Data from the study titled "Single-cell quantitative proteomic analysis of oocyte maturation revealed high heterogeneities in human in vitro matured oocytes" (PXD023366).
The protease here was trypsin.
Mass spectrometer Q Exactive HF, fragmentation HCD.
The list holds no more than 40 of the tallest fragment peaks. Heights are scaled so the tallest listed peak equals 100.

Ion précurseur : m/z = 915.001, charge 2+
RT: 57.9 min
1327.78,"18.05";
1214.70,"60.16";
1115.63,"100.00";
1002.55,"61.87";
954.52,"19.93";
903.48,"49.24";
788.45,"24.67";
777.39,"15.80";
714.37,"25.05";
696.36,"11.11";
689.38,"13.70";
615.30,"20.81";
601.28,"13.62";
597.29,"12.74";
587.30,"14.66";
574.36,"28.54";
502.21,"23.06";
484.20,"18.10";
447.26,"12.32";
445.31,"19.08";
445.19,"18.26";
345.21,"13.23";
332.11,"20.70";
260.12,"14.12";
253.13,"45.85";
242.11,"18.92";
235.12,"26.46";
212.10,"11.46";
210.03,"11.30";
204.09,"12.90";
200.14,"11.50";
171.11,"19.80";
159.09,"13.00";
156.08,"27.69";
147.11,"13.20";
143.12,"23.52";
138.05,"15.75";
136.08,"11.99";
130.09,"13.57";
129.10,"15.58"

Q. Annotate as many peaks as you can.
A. {"147.11": "y1", "445.31": "y4", "574.36": "y5", "689.38": "y6", "788.45": "y7", "903.48": "y8", "1002.55": "y9", "1115.63": "y10", "1214.70": "y11", "1327.78": "y12", "171.11": "b2", "502.21": "b5", "615.30": "b6", "714.37": "b7", "129.10": "y1-H2O", "130.09": "y1-NH3", "484.20": "b5-H2O", "597.29": "b6-H2O", "696.36": "b7-H2O", "143.12": "a2", "587.30": "a6", "332.11": "int SDE", "445.19": "int LSDE"}

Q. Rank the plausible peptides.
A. {"GLSDELVLVDVDEGKLK": 0.99}

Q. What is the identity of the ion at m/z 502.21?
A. That's b5 at m/z 502.21, in other words the first 5 residues (GLSDE), charge 1+.

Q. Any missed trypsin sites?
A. The peptide has 1, after K15.

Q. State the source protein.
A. L-lactate dehydrogenase A-like 6A (LDHAL6A, Q6ZMR3), residues 43 to 59.

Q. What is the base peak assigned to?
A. m/z 1115.63, ion y10, the last 10 residues (LVDVDEGKLK), charge 1+.